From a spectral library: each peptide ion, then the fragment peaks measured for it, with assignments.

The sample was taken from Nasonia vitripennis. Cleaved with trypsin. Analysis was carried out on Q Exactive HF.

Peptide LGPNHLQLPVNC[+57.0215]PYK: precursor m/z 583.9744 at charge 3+
129.102 7 y1-H2O
136.075 5 imm. Y
143.117 6 a2
147.112 7 y1
169.133 12 internal PV-CO
171.112 9 b2
173.128 6
175.118 5
197.127 6 internal PV
242.148 4 internal LQ
251.149 4 internal HL
295.654 7
306.700 5
310.173 3 y2
311.170 5 internal PVN
324.166 3
325.191 13
349.159 6 internal PNH
358.196 8
366.709 6
372.197 5 b7-NH3++
378.184 4
380.705 7 b7++
406.183 4 internal GPNH
407.227 25 y3
414.738 5
423.251 7
439.215 20 y7++
450.243 5
462.243 6 internal PNHL
471.198 8 internal PVNC[+57.0215]
477.221 28
491.270 7 a5
492.280 3
519.269 11 b5
549.316 12
567.258 9 y4
590.305 18 internal PNHLQ
630.300 6
632.347 7 b6
647.326 17
664.268 4 y5-NH3
677.338 11
681.298 25 y5
684.853 3 y11++
685.352 5
703.380 6 internal PNHLQL
743.381 9 b7-NH3
760.408 37 b7
770.887 6
771.390 7
780.369 18 y6
790.400 6 y13++
810.401 5 y14-NH3++
818.914 16 y14++
819.905 7
856.463 6 b8-NH3
873.494 15 b8
877.419 100 y7
990.499 11 y8
992.470 6
1101.538 2 y9-NH3
1118.561 6 y9
1231.638 8 y10
Conf.: confident, 99%

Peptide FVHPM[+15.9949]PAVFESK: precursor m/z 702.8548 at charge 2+
102.055 9 imm. E
107.708 7
110.071 99 imm. H
120.081 31 imm. F
129.102 87 y1-H2O
130.086 13 y1-NH3
136.076 72
138.066 8
147.113 55 y1
157.133 7
175.118 34
183.111 7
185.165 10
199.180 7
201.123 9
215.137 10
216.135 19 y2-H2O
229.119 7
234.144 48 y2
235.117 7 internal HP
245.095 11 internal PM[+15.9949]
258.146 8
265.118 30
293.112 37
302.499 8
340.213 6
345.175 8 y3-H2O
366.190 13 b3-H2O
384.201 100 b3
422.155 26
466.239 10
510.255 9 y4
547.782 7 y10-CH4SO++
570.782 9 y10-H2O++
579.781 29 y10++
629.306 11
670.849 10 precursor-CH4SO++
757.359 8
777.414 39 y7
815.418 11
886.402 51
895.447 9 b8
957.504 64 y9-CH4SO
985.468 26
1021.503 61 y9
1042.518 9 b9
1114.500 40
1171.562 10 b10
Conf.: confident, 99%